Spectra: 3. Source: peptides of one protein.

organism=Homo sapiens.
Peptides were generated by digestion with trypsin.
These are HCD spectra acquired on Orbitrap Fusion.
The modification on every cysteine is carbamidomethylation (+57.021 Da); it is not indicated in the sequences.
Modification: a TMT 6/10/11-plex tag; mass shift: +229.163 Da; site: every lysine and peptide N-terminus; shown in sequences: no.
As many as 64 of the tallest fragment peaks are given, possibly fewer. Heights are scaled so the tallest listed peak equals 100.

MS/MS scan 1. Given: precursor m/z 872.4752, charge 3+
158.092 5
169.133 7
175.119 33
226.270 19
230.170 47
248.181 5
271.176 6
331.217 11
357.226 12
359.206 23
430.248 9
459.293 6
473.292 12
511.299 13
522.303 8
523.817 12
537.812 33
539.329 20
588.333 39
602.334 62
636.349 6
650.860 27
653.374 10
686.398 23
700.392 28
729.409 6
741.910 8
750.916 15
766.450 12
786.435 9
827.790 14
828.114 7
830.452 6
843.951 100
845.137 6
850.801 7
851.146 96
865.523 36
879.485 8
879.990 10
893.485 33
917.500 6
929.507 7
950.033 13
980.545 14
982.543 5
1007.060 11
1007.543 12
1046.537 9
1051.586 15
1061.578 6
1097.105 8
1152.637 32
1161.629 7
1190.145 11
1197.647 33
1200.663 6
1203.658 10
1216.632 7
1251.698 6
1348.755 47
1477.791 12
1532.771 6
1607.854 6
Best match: EAGTKEEPVTADVINPM[Oxidation]ALR (secure)
Matched peaks: 158.092 y1-NH3, 175.119 y1, 230.170 tag ion, 271.176 y2-NH3, 331.217 a1, 430.248 b2, 473.292 b5++, 537.812 b6++, 539.329 y5-CH4SO, 602.334 b7++, 650.860 b8++, 653.374 y6-CH4SO, 700.392 b9++, 741.910 b10-H2O++, 750.916 b10++, 766.450 y7-CH4SO, 786.435 b11++, 830.452 y7, 843.951 b12++, 851.146 p-CH4SO+++, 865.523 y8-CH4SO, 893.485 b13++, 950.033 b14++, 980.545 y9-CH4SO, 1051.586 y10-CH4SO, 1152.637 y11-CH4SO, 1203.658 b7, 1216.632 y11, 1251.698 y12-CH4SO, 1348.755 y13-CH4SO, 1477.791 y14-CH4SO

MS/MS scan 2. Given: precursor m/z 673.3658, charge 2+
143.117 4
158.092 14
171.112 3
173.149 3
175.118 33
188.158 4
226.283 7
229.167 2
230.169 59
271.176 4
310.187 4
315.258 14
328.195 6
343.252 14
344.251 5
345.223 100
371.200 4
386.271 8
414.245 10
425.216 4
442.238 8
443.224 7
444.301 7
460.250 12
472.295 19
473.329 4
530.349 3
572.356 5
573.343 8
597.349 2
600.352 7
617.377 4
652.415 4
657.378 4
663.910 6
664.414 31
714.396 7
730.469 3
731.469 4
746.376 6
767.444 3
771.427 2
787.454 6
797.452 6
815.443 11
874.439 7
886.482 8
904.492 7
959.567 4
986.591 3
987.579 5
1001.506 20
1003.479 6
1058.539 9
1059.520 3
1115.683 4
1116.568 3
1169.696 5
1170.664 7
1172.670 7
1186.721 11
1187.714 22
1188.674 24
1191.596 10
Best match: LEQGGTADGLR (secure)
Matched peaks: 143.117 internal GL-CO, 158.092 y1-NH3, 171.112 internal GL, 175.118 y1, 230.169 tag ion, 271.176 y2-NH3, 315.258 a1, 328.195 y3-NH3, 343.252 b1, 345.223 y3, 442.238 y4-H2O, 443.224 y4-NH3, 444.301 a2, 460.250 y4, 472.295 b2, 572.356 a3, 600.352 b3, 657.378 b4, 714.396 b5, 746.376 y8, 787.454 a6, 815.443 b6, 874.439 y9, 886.482 b7, 1001.506 b8, 1003.479 y10

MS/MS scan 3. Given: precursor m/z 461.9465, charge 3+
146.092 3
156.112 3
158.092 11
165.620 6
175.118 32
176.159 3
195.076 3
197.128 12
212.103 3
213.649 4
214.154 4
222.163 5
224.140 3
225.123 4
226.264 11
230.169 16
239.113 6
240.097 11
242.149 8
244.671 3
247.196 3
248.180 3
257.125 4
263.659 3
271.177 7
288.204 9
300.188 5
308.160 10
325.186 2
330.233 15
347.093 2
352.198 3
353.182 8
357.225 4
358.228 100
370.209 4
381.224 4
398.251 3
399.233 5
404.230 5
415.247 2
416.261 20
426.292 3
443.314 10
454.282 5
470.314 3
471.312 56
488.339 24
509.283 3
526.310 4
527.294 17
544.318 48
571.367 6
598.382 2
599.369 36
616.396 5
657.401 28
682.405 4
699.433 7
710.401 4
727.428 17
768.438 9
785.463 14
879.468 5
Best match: QLQQLQQLR (secure)
Matched peaks: 158.092 y1-NH3, 175.118 y1, 214.154 internal LQ-CO, 230.169 tag ion, 242.149 internal LQ, 257.125 internal QQ, 271.177 y2-NH3, 288.204 y2, 330.233 a1, 358.228 b1, 370.209 internal LQQ, 398.251 y3-H2O, 399.233 y3-NH3, 416.261 y3, 443.314 a2, 454.282 b2-NH3, 471.312 b2, 526.310 y4-H2O, 527.294 y4-NH3, 544.318 y4, 599.369 b3, 657.401 y5, 699.433 a4, 710.401 b4-NH3, 727.428 b4, 768.438 y6-NH3, 785.463 y6

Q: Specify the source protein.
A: U4/U6.U5 tri-snRNP-associated protein 1 (SART1, O43290).

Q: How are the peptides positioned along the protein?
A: EAGTKEEPVTADVINPMALR (143-162), LEQGGTADGLR (351-361), QLQQLQQLR (511-519).

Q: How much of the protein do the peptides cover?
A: In residues: 40 of 800, or 5%.